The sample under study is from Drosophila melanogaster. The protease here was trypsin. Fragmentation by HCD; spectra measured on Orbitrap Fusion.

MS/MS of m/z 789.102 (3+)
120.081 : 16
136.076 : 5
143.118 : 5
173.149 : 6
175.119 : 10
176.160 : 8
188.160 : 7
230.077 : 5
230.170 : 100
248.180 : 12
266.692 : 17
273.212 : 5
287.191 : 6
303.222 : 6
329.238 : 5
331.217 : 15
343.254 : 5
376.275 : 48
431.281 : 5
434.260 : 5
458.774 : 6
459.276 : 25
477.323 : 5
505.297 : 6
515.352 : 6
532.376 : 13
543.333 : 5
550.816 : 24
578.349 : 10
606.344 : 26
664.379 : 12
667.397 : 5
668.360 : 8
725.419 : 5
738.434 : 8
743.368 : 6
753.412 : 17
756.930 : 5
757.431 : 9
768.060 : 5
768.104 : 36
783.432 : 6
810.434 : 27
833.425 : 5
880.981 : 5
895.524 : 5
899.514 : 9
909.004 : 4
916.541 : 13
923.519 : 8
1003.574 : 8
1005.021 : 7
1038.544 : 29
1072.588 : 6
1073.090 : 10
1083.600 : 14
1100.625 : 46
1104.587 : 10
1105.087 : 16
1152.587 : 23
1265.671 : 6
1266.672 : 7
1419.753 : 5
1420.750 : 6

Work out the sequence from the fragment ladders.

Converting the precursor at m/z 789.102 (3+) to neutral mass gives 2364.284 Da.

y ladder, starting at 19.018 for water plus a proton, read from the C-terminus:
y1 376.275: +357.257 = K(+229.16)
y2 532.376: +156.101 = R
y(n) 916.541: +384.165 = a gap (residues unknown)
y(n) 1003.574: +87.033 = S
y(n) 1100.625: +97.051 = P
The whole peptide (MH+) lies 1264.67 above the last y ion, matching a gap (residues unknown)

b series (read from the N-terminus; start 1.007, a proton):
b1 331.217: +330.210 = T with the terminal +229.16
b2 459.276: +128.059 = Q
b3 606.344: +147.068 = F
b4 753.412: +147.068 = F
b5 810.434: +57.022 = G
b6 923.519: +113.085 = L/I
b7 1038.544: +115.025 = D
b8 1152.587: +114.043 = N
b9 1265.671: +113.084 = L/I

So far the sequence reads (tmt)-TQFFGLDNLPS[384.165]RK(tmt), with masses in place of the unread parts. I and L are not distinguished.

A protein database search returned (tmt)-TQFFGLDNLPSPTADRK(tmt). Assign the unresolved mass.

384.165: PTAD, 384.164 by calculation
The whole peptide comes to 2364.284 Da, against 2364.284 measured.

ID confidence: 0.99
Assigned peaks: 120.081 imm. F | 230.077 int DN | 230.170 whole tag | 266.692 y2^2 | 303.222 a1 | 331.217 b1 | 376.275 y1 | 431.281 a2 | 458.774 y6^2 | 459.276 b2 | 515.352 y2-17 | 532.376 y2 | 550.816 y8^2 | 578.349 a3 | 606.344 b3 | 664.379 y10^2 | 725.419 a4 | 753.412 b4 | 783.432 precursor-17^3 | 810.434 b5 | 895.524 a6 | 899.514 y6-17 | 916.541 y6 | 923.519 b6 | 1003.574 y7 | 1038.544 b7 | 1083.600 y8-17 | 1100.625 y8 | 1152.587 b8 | 1265.671 b9 | 1266.672 b9 13C